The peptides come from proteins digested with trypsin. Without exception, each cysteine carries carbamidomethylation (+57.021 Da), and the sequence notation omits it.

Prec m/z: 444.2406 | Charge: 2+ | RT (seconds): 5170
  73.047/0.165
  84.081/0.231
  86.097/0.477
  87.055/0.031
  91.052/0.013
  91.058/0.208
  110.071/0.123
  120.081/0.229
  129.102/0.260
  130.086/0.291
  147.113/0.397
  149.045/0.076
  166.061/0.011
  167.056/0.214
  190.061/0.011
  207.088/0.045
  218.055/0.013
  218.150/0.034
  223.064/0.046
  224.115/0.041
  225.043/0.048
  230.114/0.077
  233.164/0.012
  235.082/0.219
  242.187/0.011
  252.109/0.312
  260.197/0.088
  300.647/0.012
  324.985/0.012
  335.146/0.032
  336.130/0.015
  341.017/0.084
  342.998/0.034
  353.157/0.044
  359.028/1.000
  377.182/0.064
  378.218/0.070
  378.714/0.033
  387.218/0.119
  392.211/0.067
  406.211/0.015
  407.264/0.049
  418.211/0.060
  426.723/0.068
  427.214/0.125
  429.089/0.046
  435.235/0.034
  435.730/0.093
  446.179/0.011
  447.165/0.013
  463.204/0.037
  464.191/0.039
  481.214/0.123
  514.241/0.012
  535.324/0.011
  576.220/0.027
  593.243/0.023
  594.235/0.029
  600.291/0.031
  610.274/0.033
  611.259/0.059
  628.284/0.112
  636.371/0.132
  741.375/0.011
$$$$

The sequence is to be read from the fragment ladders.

The precursor's neutral mass is 886.467 Da, given m/z 444.2406 and charge 2+.

Take water plus a proton (19.018) as the start and read the y series from the C-terminus:
y1 147.113: +128.095 = K
y2 260.197: +113.084 = L/I
y3 407.264: +147.067 = F
y4 535.324: +128.060 = Q
y5 636.371: +101.047 = T
Last y -> MH+ (whole peptide): 251.10 = a gap that could be H + N

b ladder, starting at 1.007 for a proton, read from the N-terminus:
b2 252.109: +251.102 = a gap that could be H + N
b3 353.157: +101.048 = T
b4 481.214: +128.057 = Q
b5 628.284: +147.070 = F
b6 741.375: +113.091 = L/I
Subtract the last b ion from the whole peptide (MH+, less water): 128.09 = K

Partial sequence: [251.102]TQFLK. L stands for leucine or isoleucine, which have the same mass.

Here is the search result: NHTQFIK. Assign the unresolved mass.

251.102 Da is NH, whose residues add up to 251.102.
Peptide mass: 886.466 Da (calculated).

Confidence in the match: 99%
Peak labels:
84.081: imm(K-NH3)
86.097: imm(L/I)
87.055: a1
110.071: imm(H)
120.081: imm(F)
129.102: y1-H2O
130.086: y1-NH3
147.113: y1
224.115: a2
230.114: int(TQ)
235.082: b2-NH3
242.187: y2-H2O
252.109: b2
260.197: y2
335.146: b3-H2O
336.130: b3-NH3
353.157: b3
377.182: int(TQF)
378.218: y6-H2O(2+)
387.218: y6(2+)
407.264: y3
435.235: parent-H2O(2+)
435.730: parent-NH3(2+)
463.204: b4-H2O
464.191: b4-NH3
481.214: b4
514.241: int(HTQF)
535.324: y4
600.291: a5
610.274: b5-H2O
611.259: b5-NH3
628.284: b5
636.371: y5
741.375: b6